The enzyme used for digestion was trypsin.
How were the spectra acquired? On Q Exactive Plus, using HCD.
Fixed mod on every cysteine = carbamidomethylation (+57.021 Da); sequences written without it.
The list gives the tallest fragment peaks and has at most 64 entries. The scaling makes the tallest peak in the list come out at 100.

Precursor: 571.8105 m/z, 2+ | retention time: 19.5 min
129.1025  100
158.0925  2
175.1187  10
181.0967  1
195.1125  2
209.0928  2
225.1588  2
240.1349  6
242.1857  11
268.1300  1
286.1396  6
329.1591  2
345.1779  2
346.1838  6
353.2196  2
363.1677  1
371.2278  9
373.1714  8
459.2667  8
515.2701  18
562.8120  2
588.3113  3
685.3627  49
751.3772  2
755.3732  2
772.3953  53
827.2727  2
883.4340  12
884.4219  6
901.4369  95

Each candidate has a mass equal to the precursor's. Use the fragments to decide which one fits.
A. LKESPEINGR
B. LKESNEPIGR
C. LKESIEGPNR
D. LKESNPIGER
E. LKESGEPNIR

A, i.e. LKESPEINGR. How many b and y ions does each candidate match? 10 for A, 7 for B, 7 for C, 7 for D and 7 for E.

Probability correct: 0.99
What each peak is:
y1-NH3: 158.0925
y1: 175.1187
b2-NH3: 225.1588
b2: 242.1857
y3-NH3: 329.1591
internal-KES: 345.1779
y3: 346.1838
b3-H2O: 353.2196
b3: 371.2278
y4: 459.2667
y9^2+: 515.2701
parent-H2O^2+: 562.8120
y5: 588.3113
y6: 685.3627
y7-NH3: 755.3732
y7: 772.3953
y8-H2O: 883.4340
y8: 901.4369